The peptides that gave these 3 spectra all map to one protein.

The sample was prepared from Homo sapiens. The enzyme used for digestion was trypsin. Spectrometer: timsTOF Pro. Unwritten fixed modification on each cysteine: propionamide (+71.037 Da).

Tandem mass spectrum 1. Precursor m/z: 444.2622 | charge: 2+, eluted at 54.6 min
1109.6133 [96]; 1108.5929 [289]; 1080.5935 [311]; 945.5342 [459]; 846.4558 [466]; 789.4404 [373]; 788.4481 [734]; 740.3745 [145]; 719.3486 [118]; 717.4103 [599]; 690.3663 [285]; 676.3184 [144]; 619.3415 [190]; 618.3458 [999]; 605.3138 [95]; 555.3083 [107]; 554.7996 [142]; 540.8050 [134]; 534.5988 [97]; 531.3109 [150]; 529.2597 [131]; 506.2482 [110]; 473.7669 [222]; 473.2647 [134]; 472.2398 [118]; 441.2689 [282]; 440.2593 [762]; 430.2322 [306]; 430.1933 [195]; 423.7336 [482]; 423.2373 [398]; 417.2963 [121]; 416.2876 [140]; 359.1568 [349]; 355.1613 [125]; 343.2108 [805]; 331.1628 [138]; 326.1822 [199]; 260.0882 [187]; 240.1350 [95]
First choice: VAVSDGVIK
Confidence: very high
Fragment ions: 260.0882 (internal-SDG), 359.1568 (internal-VSDG), 416.2876 (y4), 472.2398 (b5), 529.2597 (b6), 531.3109 (y5), 618.3458 (y6), 717.4103 (y7), 788.4481 (y8)

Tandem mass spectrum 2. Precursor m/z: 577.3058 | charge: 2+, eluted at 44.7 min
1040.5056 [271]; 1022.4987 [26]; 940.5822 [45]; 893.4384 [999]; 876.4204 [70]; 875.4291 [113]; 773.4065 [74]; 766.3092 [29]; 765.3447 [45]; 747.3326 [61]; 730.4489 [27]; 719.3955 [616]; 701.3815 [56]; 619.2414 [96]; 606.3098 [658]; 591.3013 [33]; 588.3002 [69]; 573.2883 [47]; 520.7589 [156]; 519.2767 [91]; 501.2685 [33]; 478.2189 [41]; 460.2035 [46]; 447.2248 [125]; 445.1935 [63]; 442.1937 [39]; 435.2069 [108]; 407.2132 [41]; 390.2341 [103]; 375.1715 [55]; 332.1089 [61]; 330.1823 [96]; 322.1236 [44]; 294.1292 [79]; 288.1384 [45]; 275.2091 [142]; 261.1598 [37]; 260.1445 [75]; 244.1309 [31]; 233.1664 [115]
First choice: LFCLSEDKK
Confidence: very high
Fragment ions: 233.1664 (a2), 244.1309 (internal-DK), 260.1445 (y4^2), 261.1598 (b2), 275.2091 (y2), 288.1384 (internal-CL), 294.1292 (internal-FC-28), 322.1236 (internal-FC), 332.1089 (internal-SED), 375.1715 (internal-CLS), 390.2341 (y3), 407.2132 (a3), 435.2069 (b3), 445.1935 (internal-LSED), 447.2248 (y7^2), 460.2035 (internal-SEDK), 501.2685 (y4-18), 519.2767 (y4), 520.7589 (y8^2), 588.3002 (y5-18), 606.3098 (y5), 701.3815 (y6-18), 719.3955 (y6), 875.4291 (y7-18), 876.4204 (y7-17), 893.4384 (y7), 1022.4987 (y8-18), 1040.5056 (y8)

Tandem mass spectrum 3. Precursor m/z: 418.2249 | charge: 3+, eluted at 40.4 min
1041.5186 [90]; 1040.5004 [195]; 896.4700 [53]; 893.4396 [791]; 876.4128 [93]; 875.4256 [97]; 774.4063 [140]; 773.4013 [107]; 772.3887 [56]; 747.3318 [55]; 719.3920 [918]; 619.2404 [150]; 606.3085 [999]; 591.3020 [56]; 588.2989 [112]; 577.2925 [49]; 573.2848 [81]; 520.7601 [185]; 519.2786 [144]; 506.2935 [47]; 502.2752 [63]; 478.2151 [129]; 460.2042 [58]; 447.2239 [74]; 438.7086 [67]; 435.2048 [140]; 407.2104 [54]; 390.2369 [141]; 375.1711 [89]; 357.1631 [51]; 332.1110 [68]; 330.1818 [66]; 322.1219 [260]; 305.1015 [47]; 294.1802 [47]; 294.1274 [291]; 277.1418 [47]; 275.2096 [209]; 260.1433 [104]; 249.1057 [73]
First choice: VLFCLSEDKK
Confidence: very high
Fragment ions: 260.1433 (y4^2), 275.2096 (y2), 294.1274 (internal-FC-28), 322.1219 (internal-FC), 332.1110 (internal-SED), 375.1711 (internal-CLS), 390.2369 (y3), 435.2048 (internal-LFC), 438.7086 (y7-17^2), 447.2239 (y7^2), 460.2042 (internal-SEDK), 519.2786 (y4), 520.7601 (y8^2), 577.2925 (y9^2), 588.2989 (y5-18), 606.3085 (y5), 719.3920 (y6), 875.4256 (y7-18), 876.4128 (y7-17), 893.4396 (y7), 1040.5004 (y8)

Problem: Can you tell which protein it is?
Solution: Cofilin-1 (CFL1, P23528).

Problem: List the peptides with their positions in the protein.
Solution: VAVSDGVIK (5-13), VLFCLSEDKK (36-45), LFCLSEDKK (37-45).

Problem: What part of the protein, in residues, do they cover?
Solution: Coverage by residue: 19 of 166 (11%).